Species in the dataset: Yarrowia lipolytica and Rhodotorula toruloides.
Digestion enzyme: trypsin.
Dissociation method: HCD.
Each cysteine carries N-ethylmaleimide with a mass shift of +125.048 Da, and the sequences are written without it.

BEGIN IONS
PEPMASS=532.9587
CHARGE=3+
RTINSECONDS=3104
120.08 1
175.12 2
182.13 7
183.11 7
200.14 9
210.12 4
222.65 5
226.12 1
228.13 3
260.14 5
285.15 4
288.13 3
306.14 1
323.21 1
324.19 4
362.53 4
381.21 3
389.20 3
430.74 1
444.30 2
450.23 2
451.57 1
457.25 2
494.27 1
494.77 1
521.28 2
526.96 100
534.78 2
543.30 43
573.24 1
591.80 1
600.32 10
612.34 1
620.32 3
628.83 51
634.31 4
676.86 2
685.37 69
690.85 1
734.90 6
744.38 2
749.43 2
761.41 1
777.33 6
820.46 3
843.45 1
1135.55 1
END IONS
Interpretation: QVLGNPQVMADLRR, probability 99%
Modified residues: none
Molecular formula: C67H117N23O20S
Theoretical neutral mass: 1595.8566 Da
Precursor mass error: -1.5 ppm
Explained intensity: 86%
Measured neutral mass: 1595.854 Da
What each peak is:
175.12	y1
200.14	a2
210.12	b2-H2O
222.65	y3^2
226.12	int(PQ)
228.13	b2
285.15	int(LGN)
323.21	b3-H2O
324.19	b3-NH3
381.21	y6^2
430.74	y7^2
444.30	y3
457.25	y12^3
494.27	b5-H2O
494.77	y8^2
526.96	parent-H2O^3
534.78	y9-NH3^2
543.30	y9^2
591.80	y10-NH3^2
600.32	y10^2
620.32	y11-NH3^2
628.83	y11^2
676.86	y12-NH3^2
685.37	y12^2
734.90	y13^2
744.38	y6-NH3
761.41	y6
843.45	y7-NH3
1135.55	b11-H2O